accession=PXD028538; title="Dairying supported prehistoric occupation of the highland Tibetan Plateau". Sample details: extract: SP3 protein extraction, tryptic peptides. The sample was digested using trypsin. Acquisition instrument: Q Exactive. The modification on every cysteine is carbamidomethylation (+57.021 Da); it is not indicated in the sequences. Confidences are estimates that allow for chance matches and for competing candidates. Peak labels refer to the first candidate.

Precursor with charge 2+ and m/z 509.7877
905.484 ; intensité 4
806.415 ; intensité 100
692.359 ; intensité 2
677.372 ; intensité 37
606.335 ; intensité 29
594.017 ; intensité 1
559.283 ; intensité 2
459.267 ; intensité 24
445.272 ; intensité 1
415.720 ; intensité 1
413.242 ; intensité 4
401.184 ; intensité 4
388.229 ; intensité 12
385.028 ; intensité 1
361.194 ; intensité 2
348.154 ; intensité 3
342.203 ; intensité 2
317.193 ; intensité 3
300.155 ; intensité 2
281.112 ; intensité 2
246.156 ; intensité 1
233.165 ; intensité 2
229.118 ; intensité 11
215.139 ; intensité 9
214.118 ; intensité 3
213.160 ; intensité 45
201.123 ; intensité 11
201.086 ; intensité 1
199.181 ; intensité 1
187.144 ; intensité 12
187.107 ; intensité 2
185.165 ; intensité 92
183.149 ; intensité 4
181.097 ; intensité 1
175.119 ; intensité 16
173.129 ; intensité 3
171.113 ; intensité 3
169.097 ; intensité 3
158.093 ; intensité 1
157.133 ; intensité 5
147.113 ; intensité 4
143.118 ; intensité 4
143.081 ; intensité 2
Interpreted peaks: 175.119 y1 +R | 246.156 y2 +A | 317.193 y3 +A | 388.229 y4 +A | 459.267 y5 +A | 606.335 y6 +F | 677.372 y7 +A | 806.415 y8 +E | 905.484 y9 +V | 213.160 b2 +IV | 342.203 b3 +E | 413.242 b4 +A | 158.093 y1-NH3 | 185.165 a2 | 143.081 internal AA | 201.086 internal EA | 201.123 internal VE-CO | 214.118 internal AAA | 229.118 internal VE | 300.155 internal VEA | 348.154 internal EAF
Suggested sequence: IVEAFAAAAR
Reliability: 0.99
Not ruled out: none in contention
PTMs: none
Calculated monoisotopic mass: 1017.5607 Da
Precursor mass error: +0.1 ppm
Intensity explained: 85%
Observed mass: 1017.561 Da
Residues the ladder does not order: none